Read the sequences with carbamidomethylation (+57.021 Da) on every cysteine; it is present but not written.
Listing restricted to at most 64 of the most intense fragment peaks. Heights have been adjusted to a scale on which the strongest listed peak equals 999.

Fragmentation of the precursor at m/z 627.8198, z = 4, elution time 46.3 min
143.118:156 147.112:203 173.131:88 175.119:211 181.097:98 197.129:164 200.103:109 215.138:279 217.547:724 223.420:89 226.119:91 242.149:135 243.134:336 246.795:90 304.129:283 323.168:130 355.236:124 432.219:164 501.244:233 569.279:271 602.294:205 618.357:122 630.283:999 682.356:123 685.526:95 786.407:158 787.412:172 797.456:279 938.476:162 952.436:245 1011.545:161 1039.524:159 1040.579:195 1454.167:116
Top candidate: RDASAEPPQYQLLTGAQIHQER
Conf.: 90%
Other candidates: none close
Chemical formula: C107H170N34O36 | Monoisotopic mass: 2507.2517 Da | Precursor error: -0.6 ppm | Explained intensity: 39% | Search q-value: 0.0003 | From protein: Translation initiation factor IF-3, mitochondrial (MTIF3, Q32KZ1) | Residues: 114-135 | Protein's organism: Bos taurus | Neutral mass: 2507.250 Da | Stretches of unproven order: R1-A5, P7-Q9, Y10-L13, G15-Q17, Q20-E21
Matched peaks:
  175.12 y1
  323.17 int(PPQ)
  355.24 int(QLL)
  432.22 y3
  501.24 b5
  569.28 y4
  630.28 b6
  682.36 y5
  938.48 y8
  952.44 b9
  1039.52 y9

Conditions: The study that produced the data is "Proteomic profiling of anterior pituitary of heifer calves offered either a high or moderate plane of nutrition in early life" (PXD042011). Sample from Bos taurus. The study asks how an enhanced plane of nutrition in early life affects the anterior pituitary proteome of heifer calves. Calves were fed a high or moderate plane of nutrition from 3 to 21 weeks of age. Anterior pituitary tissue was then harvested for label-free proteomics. Sample conditions: material: anterior pituitary; time: 21 weeks of age. Cleavage enzyme: trypsin. The instrument was Q Exactive HF, and the fragmentation method was HCD.